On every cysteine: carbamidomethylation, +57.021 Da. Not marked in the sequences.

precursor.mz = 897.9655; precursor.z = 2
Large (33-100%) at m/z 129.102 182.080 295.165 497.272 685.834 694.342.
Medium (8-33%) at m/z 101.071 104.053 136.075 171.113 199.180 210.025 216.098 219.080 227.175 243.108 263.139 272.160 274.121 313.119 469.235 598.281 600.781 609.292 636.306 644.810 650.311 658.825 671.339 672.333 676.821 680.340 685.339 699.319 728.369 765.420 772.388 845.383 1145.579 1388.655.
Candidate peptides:
1. VATNTETSKNVGNAILY | 0.90
Monoisotopic mass: 1793.9159 Da
Share of listed intensity explained: 52%
Bond coverage: 7 of 16
Species: Homo sapiens
Peptide ends: one end was not made by the enzyme
Stretches of unproven order: V1-A2, N4-V11, G12-N13
Ion assignments: 136.075 imm. Y, 171.113 b2, 182.080 y1, 199.180 internal IL-CO, 216.098 internal TN, 227.175 internal IL, 243.108 internal GNA, 272.160 b3, 295.165 y2, 469.235 b5-H2O, 598.281 b6-H2O, 650.311 b13-NH3++, 658.825 b13++, 685.339 b14-H2O++, 685.834 b14-NH3++, 694.342 b14++, 1145.579 b11

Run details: Source organism: Homo sapiens. Sample conditions: material: prefrontal cortex, sarkosyl-insoluble filament extract; clinical group: FTLD-TDP type C; extract: sarkosyl-insoluble, chymotrypsin digest; fraction: 2. The proteins were cleaved with chymotrypsin. Data were collected with HCD fragmentation on Q Exactive Plus.